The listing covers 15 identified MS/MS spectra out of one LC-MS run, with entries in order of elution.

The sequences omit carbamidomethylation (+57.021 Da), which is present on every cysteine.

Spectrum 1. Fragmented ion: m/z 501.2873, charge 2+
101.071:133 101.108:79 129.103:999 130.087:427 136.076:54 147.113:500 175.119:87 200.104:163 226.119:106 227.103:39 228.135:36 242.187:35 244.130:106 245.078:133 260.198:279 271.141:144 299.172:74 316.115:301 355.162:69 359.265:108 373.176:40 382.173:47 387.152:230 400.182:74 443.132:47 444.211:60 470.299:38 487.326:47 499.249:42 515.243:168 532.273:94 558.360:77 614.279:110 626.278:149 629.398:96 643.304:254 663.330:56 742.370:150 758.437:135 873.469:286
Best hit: KDEAAQVLK - confident, 99%
Source protein: GMP synthase [glutamine-hydrolyzing] (guaA, A0AA87NSI4)
Assigned peaks:
- y(1), 147.113
- y(2), 260.198
- y(3), 359.265
- y(4), 487.326
- y(5), 558.360
- y(6), 629.398
- y(7), 758.437
- y(8), 873.469
- b(2), 244.130
- b(3), 373.176
- b(4), 444.211
- b(5), 515.243
- b(6), 643.304
- b(7), 742.370
- y(1)-H2O, 129.103
- y(1)-NH3, 130.087
- y(2)-H2O, 242.187
- y(4)-NH3, 470.299
- b(2)-H2O, 226.119
- b(2)-NH3, 227.103
- b(3)-H2O, 355.162
- b(6)-NH3, 626.278
- a(1), 101.108
- int(AQ), 200.104
- int(QV), 228.135
- int(DE), 245.078
- int(AAQ), 271.141
- int(AQV), 299.172
- int(DEA), 316.115
- int(DEAA), 387.152
- int(EAAQ), 400.182
- Imm-Q, 101.071

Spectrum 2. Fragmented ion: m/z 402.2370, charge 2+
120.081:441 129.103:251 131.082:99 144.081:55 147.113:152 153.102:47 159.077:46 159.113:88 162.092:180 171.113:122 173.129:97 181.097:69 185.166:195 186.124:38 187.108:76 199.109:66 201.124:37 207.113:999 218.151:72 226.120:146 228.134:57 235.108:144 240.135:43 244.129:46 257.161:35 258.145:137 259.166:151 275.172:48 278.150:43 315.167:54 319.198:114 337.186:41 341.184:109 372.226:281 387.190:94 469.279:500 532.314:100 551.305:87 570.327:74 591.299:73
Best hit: ASLNVTAK - probable, 90%
Source protein: Rhodanese domain-containing protein (HMPREF9195_01707, A0AA87NT87)
Assigned peaks:
- y(1), 147.113
- y(2), 218.151
- y(3), 319.198
- y(5), 532.314
- b(2), 159.077
- y(1)-H2O, 129.103
- y(2)-NH3, 201.124
- y(5)-NH3 2+, 258.145
- a(2), 131.082

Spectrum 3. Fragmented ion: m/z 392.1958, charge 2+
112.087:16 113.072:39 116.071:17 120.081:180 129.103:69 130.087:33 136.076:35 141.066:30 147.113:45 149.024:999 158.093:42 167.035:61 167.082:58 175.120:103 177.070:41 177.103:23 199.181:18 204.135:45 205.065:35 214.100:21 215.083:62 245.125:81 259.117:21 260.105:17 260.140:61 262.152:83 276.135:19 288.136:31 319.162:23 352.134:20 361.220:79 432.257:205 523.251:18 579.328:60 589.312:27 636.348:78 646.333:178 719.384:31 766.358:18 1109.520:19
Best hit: M(+15.99)GFAVSR - confident, 99%
Source protein: Small ribosomal subunit protein uS4 (rpsD, A0AA87NLE2)
Assigned peaks:
- y(1), 175.120
- y(2), 262.152
- y(3), 361.220
- y(4), 432.257
- y(5), 579.328
- y(6), 636.348
- b(2), 205.065
- b(3), 352.134
- y(1)-NH3, 158.093
- y(2)-NH3, 245.125
- b(2)-CH4SO, 141.066
- b(3)-CH4SO, 288.136
- a(2), 177.070
- int(GFA), 276.135
- Imm-R-NH3, 112.087
- Imm-F, 120.081

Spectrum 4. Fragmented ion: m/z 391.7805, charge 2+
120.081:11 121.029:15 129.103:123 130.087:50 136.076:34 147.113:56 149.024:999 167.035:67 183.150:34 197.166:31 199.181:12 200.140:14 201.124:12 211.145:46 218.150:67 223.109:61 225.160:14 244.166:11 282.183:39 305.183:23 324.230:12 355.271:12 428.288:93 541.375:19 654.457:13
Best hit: KLLPLAK - probable, 95%
Assigned peaks:
- y(1), 147.113
- y(2), 218.150
- y(4), 428.288
- y(5), 541.375
- y(6), 654.457
- b(3), 355.271
- y(1)-H2O, 129.103
- y(1)-NH3, 130.087
- y(2)-H2O, 200.140
- y(2)-NH3, 201.124
- b(2)-NH3, 225.160

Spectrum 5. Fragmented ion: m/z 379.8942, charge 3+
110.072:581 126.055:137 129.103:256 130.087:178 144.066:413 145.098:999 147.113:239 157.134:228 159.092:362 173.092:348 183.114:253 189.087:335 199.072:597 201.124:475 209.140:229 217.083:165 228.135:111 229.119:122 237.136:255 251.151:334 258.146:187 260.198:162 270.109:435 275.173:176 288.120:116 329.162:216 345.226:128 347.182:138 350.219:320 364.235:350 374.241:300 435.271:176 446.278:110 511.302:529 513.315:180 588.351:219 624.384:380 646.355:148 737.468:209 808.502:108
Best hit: LDTAIIHVQK - confident, 99%
Source protein: Glutaconate CoA-transferase subunit A (HMPREF9195_01431, A0AA87NU66)
Assigned peaks:
- y(1), 147.113
- y(2), 275.173
- y(3), 374.241
- y(4), 511.302
- y(5), 624.384
- y(6), 737.468
- y(7), 808.502
- b(2), 229.119
- y(1)-H2O, 129.103
- y(1)-NH3, 130.087
- y(2)-NH3, 258.146
- y(8)-H2O 2+, 446.278
- a(2), 201.124
- int(DTA-H2O), 270.109
- int(DTA), 288.120
- int(IHV), 350.219
- int(IIH), 364.235
- int(AIIH), 435.271
- Imm-H, 110.072

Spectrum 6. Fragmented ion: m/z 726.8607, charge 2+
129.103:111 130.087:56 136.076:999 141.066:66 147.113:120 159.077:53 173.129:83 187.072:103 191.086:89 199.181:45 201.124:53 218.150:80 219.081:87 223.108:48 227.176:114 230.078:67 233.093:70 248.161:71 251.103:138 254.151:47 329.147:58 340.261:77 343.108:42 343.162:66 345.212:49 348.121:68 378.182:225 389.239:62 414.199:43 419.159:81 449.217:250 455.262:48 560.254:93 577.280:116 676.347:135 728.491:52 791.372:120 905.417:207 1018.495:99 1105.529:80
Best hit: M(+15.99)AVDM(+15.99)VNEGLITK - probable, 90%
Source protein: Pyruvate, phosphate dikinase (HMPREF9195_01459, A0AA87NQM2)
Assigned peaks:
- y(1), 147.113
- y(2), 248.161
- b(2), 219.081
- y(1)-H2O, 129.103
- y(1)-NH3, 130.087
- b(3)-CH4SO, 254.151
- a(2), 191.086

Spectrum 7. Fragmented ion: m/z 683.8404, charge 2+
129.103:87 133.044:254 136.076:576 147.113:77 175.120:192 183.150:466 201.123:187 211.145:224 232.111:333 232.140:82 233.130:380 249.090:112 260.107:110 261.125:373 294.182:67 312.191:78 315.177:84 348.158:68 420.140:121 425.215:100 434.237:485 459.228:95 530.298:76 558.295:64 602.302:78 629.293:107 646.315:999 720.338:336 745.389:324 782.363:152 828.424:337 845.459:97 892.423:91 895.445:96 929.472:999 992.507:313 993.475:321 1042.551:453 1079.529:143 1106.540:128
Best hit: YPITM(+15.99)VPDTTGR - confident, 99%
Source protein: Lysine--tRNA ligase (lysS, A0AA87TFK7)
Assigned peaks:
- y(1), 175.120
- y(2), 232.140
- y(4), 434.237
- y(6), 646.315
- y(7), 745.389
- y(8), 892.423
- y(9), 993.475
- y(10), 1106.540
- y(11) 2+, 602.302
- b(2), 261.125
- y(3)-H2O, 315.177
- y(6)-NH3, 629.293
- y(8)-CH4SO, 828.424
- y(9)-CH4SO, 929.472
- y(10)-CH4SO, 1042.551
- b(5)-CH4SO, 558.295
- a(2), 233.130
- int(PI-CO), 183.150
- int(PI), 211.145
- int(TM(+15.99)), 249.090
- int(PIT-H2O), 294.182
- int(PIT), 312.191
- int(TM(+15.99)V), 348.158
- int(PITM(+15.99)), 459.228
- Imm-Y, 136.076

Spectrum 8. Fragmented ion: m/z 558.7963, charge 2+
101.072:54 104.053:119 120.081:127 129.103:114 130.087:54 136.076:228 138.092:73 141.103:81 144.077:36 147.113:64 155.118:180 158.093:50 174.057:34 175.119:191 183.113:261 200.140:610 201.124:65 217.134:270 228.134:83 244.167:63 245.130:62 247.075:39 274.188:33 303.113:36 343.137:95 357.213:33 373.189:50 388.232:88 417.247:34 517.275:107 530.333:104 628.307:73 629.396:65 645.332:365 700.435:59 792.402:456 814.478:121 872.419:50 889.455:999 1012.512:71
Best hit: NGMNAVILER - probable, 90%
Source protein: Uncharacterized protein (HMPREF9195_01744, A0AA87NKR6)
Assigned peaks:
- y(1), 175.119
- y(3), 417.247
- y(4), 530.333
- y(5), 629.396
- y(6), 700.435
- y(7), 814.478
- b(3), 303.113
- y(1)-NH3, 158.093
- a(2), 144.077
- Imm-M, 104.053

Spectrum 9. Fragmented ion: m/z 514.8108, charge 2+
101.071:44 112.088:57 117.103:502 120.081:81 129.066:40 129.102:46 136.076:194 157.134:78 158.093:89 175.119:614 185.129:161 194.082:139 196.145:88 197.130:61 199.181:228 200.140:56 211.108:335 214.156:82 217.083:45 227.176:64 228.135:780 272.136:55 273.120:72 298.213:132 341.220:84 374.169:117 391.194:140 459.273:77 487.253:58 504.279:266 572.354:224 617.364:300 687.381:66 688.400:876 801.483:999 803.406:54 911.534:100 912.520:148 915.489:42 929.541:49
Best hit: VQIALLTDR - confident, 99%
Source protein: Small ribosomal subunit protein uS15 (rpsO, A0AA87NUW7)
Assigned peaks:
- y(1), 175.119
- y(3), 391.194
- y(4), 504.279
- y(5), 617.364
- y(6), 688.400
- y(7), 801.483
- y(8), 929.541
- b(2), 228.135
- b(3), 341.220
- y(1)-NH3, 158.093
- y(2)-H2O, 272.136
- y(2)-NH3, 273.120
- y(3)-NH3, 374.169
- y(4)-NH3, 487.253
- y(8)-H2O, 911.534
- y(8)-NH3, 912.520
- b(2)-NH3, 211.108
- a(2), 200.140
- int(IA-CO), 157.134
- int(IA), 185.129
- int(LL-CO), 199.181
- int(TD), 217.083
- int(LL), 227.176
- int(IAL), 298.213
- Imm-Q, 101.071
- Imm-R-NH3, 112.088

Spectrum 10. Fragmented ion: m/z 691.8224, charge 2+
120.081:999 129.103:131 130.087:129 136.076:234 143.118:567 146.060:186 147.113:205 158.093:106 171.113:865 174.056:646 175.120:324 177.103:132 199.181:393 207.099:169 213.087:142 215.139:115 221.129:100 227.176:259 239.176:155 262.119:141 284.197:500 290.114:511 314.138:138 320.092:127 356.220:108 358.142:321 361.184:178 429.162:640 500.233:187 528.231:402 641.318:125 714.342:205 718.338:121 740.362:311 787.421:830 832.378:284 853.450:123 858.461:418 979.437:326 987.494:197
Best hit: (-17.03)-QVM(+15.99)GDITTFSRE - probable, 90%
Source protein: Chemotaxis protein CheW (HMPREF9195_02115, A0AA87NPI0)
Assigned peaks:
- y(6), 740.362
- y(7), 853.450
- b(3), 358.142
- Imm-F, 120.081

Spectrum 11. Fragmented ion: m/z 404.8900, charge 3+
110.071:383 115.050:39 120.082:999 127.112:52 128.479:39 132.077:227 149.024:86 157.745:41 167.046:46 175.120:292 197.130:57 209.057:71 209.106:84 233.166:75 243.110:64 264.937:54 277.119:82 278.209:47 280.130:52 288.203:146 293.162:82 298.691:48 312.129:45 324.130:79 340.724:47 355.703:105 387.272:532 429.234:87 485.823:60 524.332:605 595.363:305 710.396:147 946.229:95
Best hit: NQIFDAHVIR - confident, 99%
Source protein: Efflux transporter, RND family, MFP subunit (HMPREF9195_01094, A0AA87TF36)
Assigned peaks:
- y(1), 175.120
- y(2), 288.203
- y(3), 387.272
- y(4), 524.332
- y(5), 595.363
- y(6), 710.396
- y(6) 2+, 355.703
- y(7) 2+, 429.234
- b(2), 243.110
- int(AH), 209.106
- int(DAH), 324.130
- Imm-H, 110.071
- Imm-F, 120.082

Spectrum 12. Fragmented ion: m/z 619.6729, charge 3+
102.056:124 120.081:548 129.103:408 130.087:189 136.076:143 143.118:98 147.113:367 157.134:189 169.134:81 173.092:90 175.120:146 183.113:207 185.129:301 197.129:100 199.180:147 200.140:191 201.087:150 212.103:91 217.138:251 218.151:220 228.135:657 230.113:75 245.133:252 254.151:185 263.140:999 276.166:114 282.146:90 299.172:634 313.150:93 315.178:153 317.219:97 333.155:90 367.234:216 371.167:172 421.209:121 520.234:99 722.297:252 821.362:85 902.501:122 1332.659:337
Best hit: INALIAEETGKDVADVAK - probable, 90%
Source protein: ATP-dependent Clp protease proteolytic subunit (clpP, A0AA87NTZ6)
Assigned peaks:
- y(1), 147.113
- y(2), 218.151
- y(3), 317.219
- y(9), 902.501
- y(13), 1332.659
- b(2), 228.135
- b(3), 299.172
- y(1)-H2O, 129.103
- y(1)-NH3, 130.087
- b(3)-NH3, 282.146
- a(2), 200.140
- Imm-E, 102.056

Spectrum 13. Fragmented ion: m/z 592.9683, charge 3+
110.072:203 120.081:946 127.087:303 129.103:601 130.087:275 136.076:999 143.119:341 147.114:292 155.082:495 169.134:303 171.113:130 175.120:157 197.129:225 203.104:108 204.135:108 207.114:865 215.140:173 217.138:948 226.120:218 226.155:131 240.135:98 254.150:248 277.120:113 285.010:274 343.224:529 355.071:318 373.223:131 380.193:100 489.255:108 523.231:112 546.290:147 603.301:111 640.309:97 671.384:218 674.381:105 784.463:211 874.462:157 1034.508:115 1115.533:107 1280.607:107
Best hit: MLGPVFEEAEKEVNGK - probable, 90%
Source protein: Thioredoxin (HMPREF9195_01176, A0AA87NT29)
Assigned peaks:
- y(1), 147.114
- y(2), 204.135
- y(5), 546.290
- y(6), 674.381
- y(8), 874.462
- y(11) 2+, 640.309
- y(1)-H2O, 129.103
- y(1)-NH3, 130.087
- y(10)-NH3, 1115.533
- a(2), 217.138
- int(GPV), 254.150
- Imm-F, 120.081

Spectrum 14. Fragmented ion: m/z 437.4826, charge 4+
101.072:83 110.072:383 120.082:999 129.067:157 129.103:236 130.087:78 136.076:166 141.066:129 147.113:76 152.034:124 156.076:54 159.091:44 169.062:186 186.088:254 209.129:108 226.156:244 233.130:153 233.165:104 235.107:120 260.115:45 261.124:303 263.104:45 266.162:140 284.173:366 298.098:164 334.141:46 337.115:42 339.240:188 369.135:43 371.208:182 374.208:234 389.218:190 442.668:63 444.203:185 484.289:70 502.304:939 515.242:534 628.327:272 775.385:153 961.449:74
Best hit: KPYLVGQADFIACHK - confident, 99%
Source protein: Pyruvate:ferredoxin (Flavodoxin) oxidoreductase (HMPREF9195_00206, A0AA87NRN2)
Assigned peaks:
- y(1), 147.113
- y(2), 284.173
- y(3), 444.203
- y(4), 515.242
- y(5), 628.327
- y(6), 775.385
- y(8), 961.449
- b(2), 226.156
- b(3), 389.218
- b(4), 502.304
- y(1)-H2O, 129.103
- y(1)-NH3, 130.087
- y(2)-H2O, 266.162
- b(2)-NH3, 209.129
- b(3)-H2O, 371.208
- b(4)-H2O, 484.289
- int(GQ), 186.088
- int(PY-CO), 233.130
- int(DF-CO), 235.107
- int(PY), 261.124
- int(DF), 263.104
- int(CH), 298.098
- int(ADF), 334.141
- int(ACH), 369.135
- int(PYL), 374.208
- Imm-Q, 101.072
- Imm-H, 110.072
- Imm-F, 120.082
- Imm-Y, 136.076

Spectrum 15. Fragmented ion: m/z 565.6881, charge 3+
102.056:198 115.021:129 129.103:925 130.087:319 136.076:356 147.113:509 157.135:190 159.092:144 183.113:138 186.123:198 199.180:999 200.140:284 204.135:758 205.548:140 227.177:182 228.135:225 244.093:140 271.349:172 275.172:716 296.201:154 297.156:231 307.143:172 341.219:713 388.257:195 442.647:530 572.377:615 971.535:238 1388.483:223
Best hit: LINISLINELALLAGK - probable, 90%
Assigned peaks:
- y(1), 147.113
- y(2), 204.135
- y(3), 275.172
- y(4), 388.257
- y(6), 572.377
- b(2), 227.177
- b(3), 341.219
- y(1)-H2O, 129.103
- y(1)-NH3, 130.087
- y(2)-H2O, 186.123
- a(2), 199.180
- int(IN-CO), 200.140
- int(IN), 228.135
- int(NE), 244.093
- Imm-E, 102.056

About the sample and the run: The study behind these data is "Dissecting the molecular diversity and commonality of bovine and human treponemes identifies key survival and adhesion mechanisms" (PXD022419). Experimental condition: organism: Treponema sp. T19; material: cell pellet. The enzyme used for digestion was trypsin. Acquisition was done on Q Exactive.